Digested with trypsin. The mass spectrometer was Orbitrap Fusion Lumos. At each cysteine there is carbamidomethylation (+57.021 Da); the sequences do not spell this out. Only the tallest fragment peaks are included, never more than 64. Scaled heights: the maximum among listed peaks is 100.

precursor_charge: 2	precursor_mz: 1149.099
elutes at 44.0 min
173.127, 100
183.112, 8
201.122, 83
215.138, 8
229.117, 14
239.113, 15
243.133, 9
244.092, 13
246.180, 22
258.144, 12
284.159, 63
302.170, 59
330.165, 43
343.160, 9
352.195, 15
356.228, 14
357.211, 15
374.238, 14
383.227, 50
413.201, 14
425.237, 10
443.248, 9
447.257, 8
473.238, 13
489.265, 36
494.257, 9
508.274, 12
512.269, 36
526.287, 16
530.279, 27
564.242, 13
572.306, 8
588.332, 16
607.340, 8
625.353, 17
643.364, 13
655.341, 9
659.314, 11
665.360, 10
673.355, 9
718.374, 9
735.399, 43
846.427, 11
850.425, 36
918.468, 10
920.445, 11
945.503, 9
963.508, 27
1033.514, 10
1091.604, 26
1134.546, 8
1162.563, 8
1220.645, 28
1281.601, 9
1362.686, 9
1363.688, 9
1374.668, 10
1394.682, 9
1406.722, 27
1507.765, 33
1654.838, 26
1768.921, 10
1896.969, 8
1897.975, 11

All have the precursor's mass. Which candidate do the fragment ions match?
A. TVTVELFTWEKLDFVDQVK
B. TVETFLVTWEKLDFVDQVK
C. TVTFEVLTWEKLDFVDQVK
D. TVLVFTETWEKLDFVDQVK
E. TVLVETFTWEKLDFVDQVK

A. Count of matched b and y ions: 17 for A, 13 for B, 13 for C, 12 for D and 14 for E.

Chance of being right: 99%
Fragment ions: 173.127 [a2], 183.112 [b2-H2O], 201.122 [b2], 215.138 [EL-CO internal], 229.117 [VE internal], 243.133 [EL internal], 244.092 [DQ internal], 246.180 [y2], 258.144 [EK internal], 284.159 [b3-H2O], 302.170 [b3], 330.165 [TVE internal], 343.160 [VDQ internal], 356.228 [y3-H2O], 357.211 [y3-NH3], 374.238 [y3], 383.227 [b4-H2O], 443.248 [TVEL internal], 489.265 [y4], 512.269 [b5-H2O], 530.279 [b5], 564.242 [FTWE internal], 588.332 [y5], 625.353 [b6-H2O], 643.364 [b6], 718.374 [y6-NH3], 735.399 [y6], 846.427 [b14-H2O^2], 850.425 [y7], 945.503 [y8-H2O], 963.508 [y8], 1091.604 [y9], 1220.645 [y10], 1406.722 [y11], 1507.765 [y12], 1654.838 [y13], 1896.969 [y15], 1897.975 [y15 M+1]